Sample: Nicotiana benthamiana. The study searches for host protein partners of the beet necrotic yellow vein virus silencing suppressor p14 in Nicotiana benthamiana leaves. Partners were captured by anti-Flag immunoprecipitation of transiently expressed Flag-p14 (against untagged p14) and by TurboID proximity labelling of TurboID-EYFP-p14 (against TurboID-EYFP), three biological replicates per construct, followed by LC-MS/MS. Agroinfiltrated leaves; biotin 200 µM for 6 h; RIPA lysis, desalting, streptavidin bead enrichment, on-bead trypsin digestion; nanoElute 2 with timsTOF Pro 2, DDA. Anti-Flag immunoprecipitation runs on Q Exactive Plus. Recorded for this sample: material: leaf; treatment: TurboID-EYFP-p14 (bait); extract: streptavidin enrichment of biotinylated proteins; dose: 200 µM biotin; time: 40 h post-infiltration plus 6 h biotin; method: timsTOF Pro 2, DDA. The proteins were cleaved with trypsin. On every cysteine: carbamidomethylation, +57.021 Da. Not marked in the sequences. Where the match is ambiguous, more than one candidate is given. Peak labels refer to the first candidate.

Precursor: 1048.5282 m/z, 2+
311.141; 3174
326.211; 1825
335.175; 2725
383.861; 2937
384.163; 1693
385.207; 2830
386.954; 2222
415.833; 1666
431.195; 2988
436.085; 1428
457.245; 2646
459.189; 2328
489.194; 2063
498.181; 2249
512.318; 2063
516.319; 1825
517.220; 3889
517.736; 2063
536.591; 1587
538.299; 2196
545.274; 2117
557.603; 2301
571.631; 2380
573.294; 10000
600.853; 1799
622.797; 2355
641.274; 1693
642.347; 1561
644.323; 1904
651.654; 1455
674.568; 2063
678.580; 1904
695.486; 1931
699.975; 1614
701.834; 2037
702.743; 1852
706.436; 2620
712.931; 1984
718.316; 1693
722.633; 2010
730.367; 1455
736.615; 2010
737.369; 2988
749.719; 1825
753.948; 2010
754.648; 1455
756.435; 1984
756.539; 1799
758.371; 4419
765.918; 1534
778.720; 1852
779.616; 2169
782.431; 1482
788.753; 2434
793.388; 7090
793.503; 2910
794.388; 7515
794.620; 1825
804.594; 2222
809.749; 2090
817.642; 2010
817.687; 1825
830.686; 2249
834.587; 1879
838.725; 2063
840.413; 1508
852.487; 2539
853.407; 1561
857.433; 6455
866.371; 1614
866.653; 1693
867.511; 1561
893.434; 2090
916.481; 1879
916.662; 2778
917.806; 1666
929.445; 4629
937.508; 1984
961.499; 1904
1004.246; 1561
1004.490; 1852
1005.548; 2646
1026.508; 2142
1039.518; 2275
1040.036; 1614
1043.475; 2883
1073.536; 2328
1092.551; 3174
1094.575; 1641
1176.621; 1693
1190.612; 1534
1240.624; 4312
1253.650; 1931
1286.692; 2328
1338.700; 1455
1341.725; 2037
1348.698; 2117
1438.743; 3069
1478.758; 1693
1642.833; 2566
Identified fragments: {"573.294": "y5", "793.388": "y7 +GY", "1005.548": "y9 +IV", "1092.551": "y10 +S", "1338.700": "y12 +VF", "457.245": "b5", "758.371": "b8 +SDV", "857.433": "b9 +V", "1004.490": "b10 +F", "840.413": "b9-NH3", "1073.536": "b11-H2O", "730.367": "a8", "1039.518": "prec-H2O 2+", "1040.036": "prec-NH3 2+"}
Suggested sequence: AVASQSDVVFSIVGYPSDVR (prob. 90%)
Modified residues: none
Molecular formula: C93H146N24O31
Theoretical neutral mass: 2095.0586 Da
Precursor error: -8.0 ppm
Intensity explained: 21%
Bonds covered: 7 of 19
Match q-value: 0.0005
Order not shown by the fragments: A1-Q5, S6-V8, I12-V13, G14-Y15, P16-R20